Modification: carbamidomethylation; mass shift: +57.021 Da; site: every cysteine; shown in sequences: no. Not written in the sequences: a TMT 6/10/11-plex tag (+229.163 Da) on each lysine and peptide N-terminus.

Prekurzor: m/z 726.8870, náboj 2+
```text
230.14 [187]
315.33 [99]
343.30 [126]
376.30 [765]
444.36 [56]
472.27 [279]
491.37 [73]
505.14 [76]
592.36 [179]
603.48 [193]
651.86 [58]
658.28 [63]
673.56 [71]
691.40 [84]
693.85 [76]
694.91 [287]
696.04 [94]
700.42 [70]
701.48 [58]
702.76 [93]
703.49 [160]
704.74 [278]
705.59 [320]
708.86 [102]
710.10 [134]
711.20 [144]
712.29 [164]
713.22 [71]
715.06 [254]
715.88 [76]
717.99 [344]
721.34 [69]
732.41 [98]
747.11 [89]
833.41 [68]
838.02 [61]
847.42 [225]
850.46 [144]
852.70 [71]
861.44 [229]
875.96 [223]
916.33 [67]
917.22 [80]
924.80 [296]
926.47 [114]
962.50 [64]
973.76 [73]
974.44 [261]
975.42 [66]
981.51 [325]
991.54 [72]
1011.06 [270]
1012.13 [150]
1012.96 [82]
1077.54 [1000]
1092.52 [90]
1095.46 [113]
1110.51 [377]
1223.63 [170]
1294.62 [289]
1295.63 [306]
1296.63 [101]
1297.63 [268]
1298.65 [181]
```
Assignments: 376.30 is y_1 | 592.36 is y_3 | 721.34 is y_4 | 850.46 is y_5 | 981.51 is y_6 | 1110.51 is y_7 | 343.30 is b_1 | 472.27 is b_2 | 603.48 is b_3 | 732.41 is b_4 | 861.44 is b_5 | 962.50 is b_6 | 1077.54 is b_7 | 703.49 is y_4-H2O | 1092.52 is y_7-H2O | 315.33 is a_1 | 444.36 is a_2 | 717.99 is p-H2O^2
Sequence: IEMEETDK
Reliability: 99%
Molecular formula: C56[13C]8H107N11[15N]2O22S
Bonds covered: 7 of 7
Organism: Homo sapiens
Observed mass: 1451.759 Da

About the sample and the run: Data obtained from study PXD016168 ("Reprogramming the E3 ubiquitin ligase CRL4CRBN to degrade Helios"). The sample was taken from Homo sapiens. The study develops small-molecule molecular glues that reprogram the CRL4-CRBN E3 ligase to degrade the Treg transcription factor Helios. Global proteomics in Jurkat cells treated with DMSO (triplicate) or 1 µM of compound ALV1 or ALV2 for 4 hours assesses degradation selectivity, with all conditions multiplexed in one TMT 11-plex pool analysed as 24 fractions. Conditions of this sample: run type: fraction series; strain: Jurkat; material: cells; health: T-cell acute lymphoblastic leukemia cell line; time: 4 hours; tmt channels: vehicle (DMSO) x3, ALV1 1 µM, ALV2 1 µM; fraction: 4. The digestion used trypsin. Run on Orbitrap Fusion Lumos, fragmented with CID. Fragment tolerance: 0.5 m/z.